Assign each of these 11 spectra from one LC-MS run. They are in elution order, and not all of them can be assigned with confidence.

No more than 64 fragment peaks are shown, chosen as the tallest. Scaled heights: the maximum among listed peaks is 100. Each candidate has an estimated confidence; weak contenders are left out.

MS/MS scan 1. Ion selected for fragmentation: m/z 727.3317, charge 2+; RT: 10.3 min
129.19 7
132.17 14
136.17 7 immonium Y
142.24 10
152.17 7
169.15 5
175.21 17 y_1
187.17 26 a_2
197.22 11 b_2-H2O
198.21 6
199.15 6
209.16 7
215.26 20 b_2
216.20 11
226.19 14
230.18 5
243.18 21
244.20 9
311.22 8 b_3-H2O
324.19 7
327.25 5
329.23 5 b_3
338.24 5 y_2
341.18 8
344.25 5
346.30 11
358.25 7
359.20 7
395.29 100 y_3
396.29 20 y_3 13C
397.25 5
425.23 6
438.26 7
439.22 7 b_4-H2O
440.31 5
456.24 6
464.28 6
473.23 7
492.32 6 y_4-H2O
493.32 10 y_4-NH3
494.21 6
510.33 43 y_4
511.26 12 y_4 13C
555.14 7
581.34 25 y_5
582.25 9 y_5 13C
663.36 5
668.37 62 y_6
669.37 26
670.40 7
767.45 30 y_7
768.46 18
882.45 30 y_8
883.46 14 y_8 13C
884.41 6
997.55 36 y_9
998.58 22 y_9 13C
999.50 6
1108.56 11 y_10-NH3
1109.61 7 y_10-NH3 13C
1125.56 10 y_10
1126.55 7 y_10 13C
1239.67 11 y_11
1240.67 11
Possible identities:
- LTNQDDVSAN[+0.9840]GYR | 95%
Molecular formula: C59H92N18O25 | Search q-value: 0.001 | Protein match: Fatty acid synthase (412815, A0A7M7H069) | Protein positions: 2248-2260 | Organism: Apis mellifera

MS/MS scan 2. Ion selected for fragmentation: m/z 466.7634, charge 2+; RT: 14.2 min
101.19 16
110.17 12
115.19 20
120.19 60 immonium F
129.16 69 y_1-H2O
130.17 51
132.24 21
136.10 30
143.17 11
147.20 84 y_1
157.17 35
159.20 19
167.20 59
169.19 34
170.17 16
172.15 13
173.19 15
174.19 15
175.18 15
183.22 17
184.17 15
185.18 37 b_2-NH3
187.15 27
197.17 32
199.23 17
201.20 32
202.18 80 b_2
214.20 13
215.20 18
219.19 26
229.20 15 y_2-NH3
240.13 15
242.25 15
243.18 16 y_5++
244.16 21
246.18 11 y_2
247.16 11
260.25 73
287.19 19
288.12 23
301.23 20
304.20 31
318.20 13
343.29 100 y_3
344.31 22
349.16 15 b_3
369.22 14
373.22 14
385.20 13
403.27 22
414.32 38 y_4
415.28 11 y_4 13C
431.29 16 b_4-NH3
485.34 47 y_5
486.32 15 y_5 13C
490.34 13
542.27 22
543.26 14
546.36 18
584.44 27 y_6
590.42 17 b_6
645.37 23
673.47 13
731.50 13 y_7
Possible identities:
- SNFVAAPVK | 99%
Molecular formula: C43H69N11O12 | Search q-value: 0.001 | Protein match: 39S ribosomal protein L12, mitochondrial (LOC409926, A0A7M7R796) | Protein positions: 91-99 | Organism: Apis mellifera | Cleavage: one end was not made by the enzyme

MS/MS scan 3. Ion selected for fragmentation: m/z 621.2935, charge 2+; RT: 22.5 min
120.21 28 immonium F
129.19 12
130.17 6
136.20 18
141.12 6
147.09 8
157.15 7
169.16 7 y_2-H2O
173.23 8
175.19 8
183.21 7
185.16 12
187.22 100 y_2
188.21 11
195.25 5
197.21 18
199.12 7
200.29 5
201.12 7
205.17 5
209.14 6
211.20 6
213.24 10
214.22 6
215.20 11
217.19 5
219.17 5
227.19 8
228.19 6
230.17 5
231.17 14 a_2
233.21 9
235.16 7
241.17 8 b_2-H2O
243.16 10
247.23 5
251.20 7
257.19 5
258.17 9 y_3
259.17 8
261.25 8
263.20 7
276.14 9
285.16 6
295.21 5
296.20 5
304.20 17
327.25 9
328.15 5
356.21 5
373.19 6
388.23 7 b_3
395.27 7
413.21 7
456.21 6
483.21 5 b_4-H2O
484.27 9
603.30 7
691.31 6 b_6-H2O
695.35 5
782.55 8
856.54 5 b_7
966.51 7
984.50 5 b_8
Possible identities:
- EEEIAHFQAPA | 99%
Molecular formula: C55H80N14O19 | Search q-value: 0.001 | Protein match: Eukaryotic translation initiation factor 3 subunit D (409550, A0A7M7GRD1) | Protein positions: 15-25 | Organism: Apis mellifera | Cleavage: one end was not made by the enzyme

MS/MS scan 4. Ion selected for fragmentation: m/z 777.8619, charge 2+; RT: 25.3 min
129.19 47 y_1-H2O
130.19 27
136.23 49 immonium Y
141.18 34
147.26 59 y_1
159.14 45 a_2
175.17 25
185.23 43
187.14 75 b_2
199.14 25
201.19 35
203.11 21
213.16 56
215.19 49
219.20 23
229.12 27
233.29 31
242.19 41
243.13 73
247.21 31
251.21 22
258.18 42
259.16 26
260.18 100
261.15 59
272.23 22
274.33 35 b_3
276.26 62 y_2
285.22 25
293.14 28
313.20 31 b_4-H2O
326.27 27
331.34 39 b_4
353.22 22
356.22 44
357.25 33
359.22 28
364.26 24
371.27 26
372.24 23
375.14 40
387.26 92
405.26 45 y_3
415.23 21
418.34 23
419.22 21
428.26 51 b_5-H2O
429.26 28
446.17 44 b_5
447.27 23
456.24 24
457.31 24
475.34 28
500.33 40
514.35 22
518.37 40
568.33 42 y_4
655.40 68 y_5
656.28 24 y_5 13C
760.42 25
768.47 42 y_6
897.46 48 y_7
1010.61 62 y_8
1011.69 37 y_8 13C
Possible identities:
- ADSGDVIEISYEEK | 99%
Molecular formula: C66H103N15O28 | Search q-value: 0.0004 | Protein match: H/ACA snoRNP protein NHP2 (LOC552781, A0A7M7R8U9) | Protein positions: 17-30 | Organism: Apis mellifera | Cleavage: one end was not made by the enzyme

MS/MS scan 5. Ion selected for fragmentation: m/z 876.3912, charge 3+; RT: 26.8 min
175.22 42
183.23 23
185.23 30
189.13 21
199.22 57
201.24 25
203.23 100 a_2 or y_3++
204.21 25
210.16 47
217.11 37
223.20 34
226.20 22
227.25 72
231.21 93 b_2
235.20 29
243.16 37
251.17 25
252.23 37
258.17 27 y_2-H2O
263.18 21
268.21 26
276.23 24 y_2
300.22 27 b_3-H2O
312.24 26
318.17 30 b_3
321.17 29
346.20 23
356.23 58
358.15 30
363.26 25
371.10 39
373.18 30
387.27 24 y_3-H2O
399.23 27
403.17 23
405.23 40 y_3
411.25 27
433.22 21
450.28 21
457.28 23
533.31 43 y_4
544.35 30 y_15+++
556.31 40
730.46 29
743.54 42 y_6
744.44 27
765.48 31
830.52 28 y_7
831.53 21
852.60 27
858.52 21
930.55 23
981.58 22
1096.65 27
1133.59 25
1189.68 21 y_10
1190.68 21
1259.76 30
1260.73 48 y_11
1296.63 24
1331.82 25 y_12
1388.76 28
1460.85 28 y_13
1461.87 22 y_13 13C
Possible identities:
- TESEADESM[+15.9949]AVEAATEESPIKEEK selected as M+1 | 99%
Molecular formula: C106H172N26O49S | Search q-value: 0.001 | Protein match: H/ACA ribonucleoprotein complex subunit 4 (LOC413805, A0A7M7H2M4) | Protein positions: 475-498 | Organism: Apis mellifera

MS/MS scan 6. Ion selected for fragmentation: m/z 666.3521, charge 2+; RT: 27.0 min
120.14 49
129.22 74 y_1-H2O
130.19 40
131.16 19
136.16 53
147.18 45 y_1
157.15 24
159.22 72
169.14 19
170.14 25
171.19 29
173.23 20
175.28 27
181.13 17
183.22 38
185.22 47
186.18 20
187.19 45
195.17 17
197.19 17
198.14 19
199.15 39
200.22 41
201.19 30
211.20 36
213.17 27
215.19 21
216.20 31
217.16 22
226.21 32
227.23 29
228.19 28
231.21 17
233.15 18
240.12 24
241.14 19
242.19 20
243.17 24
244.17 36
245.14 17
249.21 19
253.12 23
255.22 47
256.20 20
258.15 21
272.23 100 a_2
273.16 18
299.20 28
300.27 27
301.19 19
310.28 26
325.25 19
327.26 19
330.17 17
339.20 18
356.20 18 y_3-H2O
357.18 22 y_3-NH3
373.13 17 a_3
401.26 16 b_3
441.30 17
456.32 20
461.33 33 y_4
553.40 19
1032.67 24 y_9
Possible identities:
- WITNNLESQVK | 65%

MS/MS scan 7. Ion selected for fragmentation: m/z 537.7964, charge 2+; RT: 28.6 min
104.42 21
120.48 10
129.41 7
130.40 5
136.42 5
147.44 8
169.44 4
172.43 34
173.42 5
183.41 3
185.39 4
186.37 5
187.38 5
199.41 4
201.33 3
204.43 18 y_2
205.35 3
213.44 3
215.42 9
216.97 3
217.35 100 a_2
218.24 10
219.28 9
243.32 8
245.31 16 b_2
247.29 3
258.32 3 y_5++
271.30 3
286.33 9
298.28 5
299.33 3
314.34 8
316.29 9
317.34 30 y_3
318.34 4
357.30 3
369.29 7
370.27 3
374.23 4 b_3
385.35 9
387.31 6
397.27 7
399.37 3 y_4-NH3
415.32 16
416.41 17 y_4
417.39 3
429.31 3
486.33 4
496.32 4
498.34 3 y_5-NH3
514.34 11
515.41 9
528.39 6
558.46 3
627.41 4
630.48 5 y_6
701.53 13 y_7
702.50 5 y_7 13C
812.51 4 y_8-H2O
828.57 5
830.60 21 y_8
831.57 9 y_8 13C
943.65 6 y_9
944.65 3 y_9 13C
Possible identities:
- MLEADVVLGK | 99%
Molecular formula: C47H83N11O15S | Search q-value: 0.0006 | Protein match: Protein FAM151B isoform X1 (LOC725548, A0A7M7L1B9) | Protein positions: 65-74 | Organism: Apis mellifera | Cleavage: one end was not made by the enzyme

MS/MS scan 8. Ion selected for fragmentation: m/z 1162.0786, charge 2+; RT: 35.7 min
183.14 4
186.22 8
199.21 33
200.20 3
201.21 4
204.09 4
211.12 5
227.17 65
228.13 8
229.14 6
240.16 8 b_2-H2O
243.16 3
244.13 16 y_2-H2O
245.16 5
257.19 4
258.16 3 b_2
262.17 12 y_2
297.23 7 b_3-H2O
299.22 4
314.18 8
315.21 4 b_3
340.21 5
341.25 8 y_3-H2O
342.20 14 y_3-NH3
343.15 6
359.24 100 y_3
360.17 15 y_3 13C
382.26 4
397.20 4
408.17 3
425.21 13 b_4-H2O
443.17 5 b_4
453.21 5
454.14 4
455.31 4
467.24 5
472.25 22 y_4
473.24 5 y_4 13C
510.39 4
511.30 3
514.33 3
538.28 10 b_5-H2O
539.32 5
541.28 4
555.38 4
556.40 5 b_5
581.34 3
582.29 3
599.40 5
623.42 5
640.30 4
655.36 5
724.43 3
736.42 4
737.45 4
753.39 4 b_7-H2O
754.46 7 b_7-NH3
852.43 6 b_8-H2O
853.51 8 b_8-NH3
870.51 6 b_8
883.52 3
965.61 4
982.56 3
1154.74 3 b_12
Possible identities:
- EQGQISQVGGGIQQNVEVLPEN | 90%
Molecular formula: C97H159N29O37 | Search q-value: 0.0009 | Protein match: Hexamerin 110 (Hex110, A0A7M6UMR7) | Protein positions: 682-703 | Organism: Apis mellifera | Cleavage: one end was not made by the enzyme

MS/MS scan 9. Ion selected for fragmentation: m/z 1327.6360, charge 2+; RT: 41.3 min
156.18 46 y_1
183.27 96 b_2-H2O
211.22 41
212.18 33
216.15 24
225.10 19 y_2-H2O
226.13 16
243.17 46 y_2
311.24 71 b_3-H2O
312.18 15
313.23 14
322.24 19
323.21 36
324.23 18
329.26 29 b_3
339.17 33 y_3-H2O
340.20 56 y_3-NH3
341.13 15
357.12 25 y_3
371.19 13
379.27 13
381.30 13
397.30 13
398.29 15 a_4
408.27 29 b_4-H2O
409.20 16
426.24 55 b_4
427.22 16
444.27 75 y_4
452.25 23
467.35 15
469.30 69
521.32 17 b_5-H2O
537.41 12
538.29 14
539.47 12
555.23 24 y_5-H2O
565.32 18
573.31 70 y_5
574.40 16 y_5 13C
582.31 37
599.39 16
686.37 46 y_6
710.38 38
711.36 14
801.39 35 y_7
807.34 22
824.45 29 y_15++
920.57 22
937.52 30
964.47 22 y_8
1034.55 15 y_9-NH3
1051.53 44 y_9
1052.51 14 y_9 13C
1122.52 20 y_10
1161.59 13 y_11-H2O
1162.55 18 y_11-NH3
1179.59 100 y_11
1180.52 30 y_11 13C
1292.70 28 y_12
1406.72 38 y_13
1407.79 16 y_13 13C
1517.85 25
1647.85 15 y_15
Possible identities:
- ISQPIPNQELQNLGASYDIESNSH | 99%
Molecular formula: C113H176N32O42 | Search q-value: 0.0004 | Protein match: Hexamerin 110 (Hex110, A0A7M6UMR7) | Protein positions: 43-66 | Organism: Apis mellifera | Cleavage: one end was not made by the enzyme

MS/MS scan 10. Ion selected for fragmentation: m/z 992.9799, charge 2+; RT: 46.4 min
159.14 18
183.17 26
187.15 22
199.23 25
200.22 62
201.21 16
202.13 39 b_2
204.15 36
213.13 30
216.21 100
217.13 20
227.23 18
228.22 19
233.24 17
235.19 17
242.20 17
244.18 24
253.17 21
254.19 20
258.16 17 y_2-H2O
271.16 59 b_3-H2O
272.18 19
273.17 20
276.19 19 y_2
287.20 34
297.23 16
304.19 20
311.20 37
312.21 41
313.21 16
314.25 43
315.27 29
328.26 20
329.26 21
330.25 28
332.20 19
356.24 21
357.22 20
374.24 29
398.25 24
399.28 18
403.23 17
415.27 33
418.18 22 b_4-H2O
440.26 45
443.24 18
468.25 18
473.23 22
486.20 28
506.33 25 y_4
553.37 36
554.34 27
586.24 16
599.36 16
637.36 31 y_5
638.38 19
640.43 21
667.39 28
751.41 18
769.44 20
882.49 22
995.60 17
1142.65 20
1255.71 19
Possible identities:
- NSSFLTDGASAALIMTEEK | 60%

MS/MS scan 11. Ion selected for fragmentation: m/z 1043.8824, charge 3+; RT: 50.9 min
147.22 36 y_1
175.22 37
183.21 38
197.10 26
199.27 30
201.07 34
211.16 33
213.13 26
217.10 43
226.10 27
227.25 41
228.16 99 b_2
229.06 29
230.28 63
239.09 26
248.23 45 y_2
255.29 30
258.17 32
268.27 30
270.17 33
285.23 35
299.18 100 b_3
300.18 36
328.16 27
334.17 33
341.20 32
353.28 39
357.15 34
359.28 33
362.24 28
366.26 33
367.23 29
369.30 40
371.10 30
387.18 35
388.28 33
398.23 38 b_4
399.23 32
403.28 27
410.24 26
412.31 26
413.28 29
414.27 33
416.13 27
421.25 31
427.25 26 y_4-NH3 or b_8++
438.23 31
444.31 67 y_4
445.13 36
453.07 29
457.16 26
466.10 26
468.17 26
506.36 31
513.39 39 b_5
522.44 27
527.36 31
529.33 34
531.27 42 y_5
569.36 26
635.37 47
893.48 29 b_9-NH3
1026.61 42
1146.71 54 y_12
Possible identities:
- INAVDLINGIADLGHTYAMSSAASLVSPVTK selected as M+1 | 90%
Molecular formula: C137H226N36O45S | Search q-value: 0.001 | Protein match: Presequence protease, mitochondrial (413657, A0A7M7H675) | Protein positions: 714-744 | Organism: Apis mellifera

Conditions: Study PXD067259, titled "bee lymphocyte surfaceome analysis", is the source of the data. This one is from Apis mellifera. Recorded for this sample: material: hemocytes; extract: cell-surface tryptic shaving peptides. Digest: trypsin. How were the spectra acquired? On Orbitrap Exploris 240, using HCD. Expect fragment mass errors of up to 0.5 m/z.